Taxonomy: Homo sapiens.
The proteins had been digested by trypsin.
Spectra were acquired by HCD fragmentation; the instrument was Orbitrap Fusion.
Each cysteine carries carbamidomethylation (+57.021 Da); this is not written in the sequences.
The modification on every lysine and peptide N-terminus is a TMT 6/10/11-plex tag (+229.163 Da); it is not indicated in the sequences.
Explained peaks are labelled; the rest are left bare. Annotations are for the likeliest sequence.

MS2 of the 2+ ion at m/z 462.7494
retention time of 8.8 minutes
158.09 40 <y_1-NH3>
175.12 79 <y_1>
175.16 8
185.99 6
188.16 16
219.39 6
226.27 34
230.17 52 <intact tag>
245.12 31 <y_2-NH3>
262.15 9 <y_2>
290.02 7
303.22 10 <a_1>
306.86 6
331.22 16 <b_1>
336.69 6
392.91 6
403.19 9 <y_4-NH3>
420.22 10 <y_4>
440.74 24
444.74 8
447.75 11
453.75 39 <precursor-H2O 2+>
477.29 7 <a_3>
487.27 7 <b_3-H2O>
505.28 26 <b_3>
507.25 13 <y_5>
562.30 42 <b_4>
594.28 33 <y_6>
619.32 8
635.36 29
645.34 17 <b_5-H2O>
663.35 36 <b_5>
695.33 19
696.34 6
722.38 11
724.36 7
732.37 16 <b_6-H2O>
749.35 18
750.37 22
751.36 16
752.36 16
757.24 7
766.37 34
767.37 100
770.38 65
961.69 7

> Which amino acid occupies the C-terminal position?
Arginine (R).

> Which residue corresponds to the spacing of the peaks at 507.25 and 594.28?
The gap is 87.03, which matches serine (S), residue mass 87.03.

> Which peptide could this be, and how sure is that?
TSSGTSR
Probability correct: 99%